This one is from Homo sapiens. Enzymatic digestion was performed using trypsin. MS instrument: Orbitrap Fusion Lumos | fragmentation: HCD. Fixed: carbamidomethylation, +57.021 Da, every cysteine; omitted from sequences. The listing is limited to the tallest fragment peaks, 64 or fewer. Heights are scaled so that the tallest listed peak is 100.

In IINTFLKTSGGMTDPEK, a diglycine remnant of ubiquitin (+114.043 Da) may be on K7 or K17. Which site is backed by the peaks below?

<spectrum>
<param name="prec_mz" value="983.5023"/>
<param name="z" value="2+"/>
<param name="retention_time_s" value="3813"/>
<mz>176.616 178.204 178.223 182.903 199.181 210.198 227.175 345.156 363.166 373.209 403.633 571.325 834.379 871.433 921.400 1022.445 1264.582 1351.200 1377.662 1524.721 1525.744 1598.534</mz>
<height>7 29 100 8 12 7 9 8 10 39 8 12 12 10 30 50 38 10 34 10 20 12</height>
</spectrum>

Modification site K7, peptide IINTFLK[GG]TSGGMTDPEK. K7, not K17, is consistent with y3 at 373.209, y9 at 921.400 and y10 at 1022.445.

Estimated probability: 0.99
Identified fragments: a2 (199.181), b2 (227.175), int. NTF-H2O (345.156), int. NTF (363.166), y3 (373.209), b5-H2O (571.325), y8 (834.379), y9 (921.400), y10 (1022.445), y11 (1264.582), y12 (1377.662), y13 (1524.721)